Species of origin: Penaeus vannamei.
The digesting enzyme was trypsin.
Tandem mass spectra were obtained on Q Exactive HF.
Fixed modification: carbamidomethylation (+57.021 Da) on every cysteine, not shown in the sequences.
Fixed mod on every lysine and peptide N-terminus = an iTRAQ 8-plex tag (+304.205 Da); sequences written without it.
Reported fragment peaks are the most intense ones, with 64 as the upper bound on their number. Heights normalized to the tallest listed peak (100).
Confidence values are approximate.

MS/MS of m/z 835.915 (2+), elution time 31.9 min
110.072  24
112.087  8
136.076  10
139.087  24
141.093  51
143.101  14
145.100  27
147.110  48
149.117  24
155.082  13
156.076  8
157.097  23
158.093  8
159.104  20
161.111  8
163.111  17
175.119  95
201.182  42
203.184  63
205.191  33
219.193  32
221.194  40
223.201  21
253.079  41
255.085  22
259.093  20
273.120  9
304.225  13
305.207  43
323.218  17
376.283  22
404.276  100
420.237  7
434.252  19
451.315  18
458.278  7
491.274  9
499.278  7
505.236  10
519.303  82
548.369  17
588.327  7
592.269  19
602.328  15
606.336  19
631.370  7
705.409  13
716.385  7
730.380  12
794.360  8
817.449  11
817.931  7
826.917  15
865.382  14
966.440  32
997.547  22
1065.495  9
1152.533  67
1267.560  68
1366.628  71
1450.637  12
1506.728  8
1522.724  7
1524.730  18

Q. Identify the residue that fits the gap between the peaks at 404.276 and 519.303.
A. The gap is 115.027, which matches aspartate (D), residue mass 115.027.

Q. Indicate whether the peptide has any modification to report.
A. No.

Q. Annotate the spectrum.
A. 404.276 b1, 175.119 y1, 519.303 b2, 1267.560 y12, 1152.533 y11, 966.440 y9, 376.283 a1, 606.336 b3, 592.269 y6, 826.917 parent-H2O++, 865.382 y8, 705.409 b4, 505.236 y5, 1065.495 y10, 273.120 y2-NH3, 112.087 R-NH3 immonium, 158.093 y1-NH3, 588.327 b3-H2O

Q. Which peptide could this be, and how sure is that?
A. VDSVTCISGGTDR
Certainty: 0.99

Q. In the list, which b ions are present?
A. b1, b2, b3 and b4.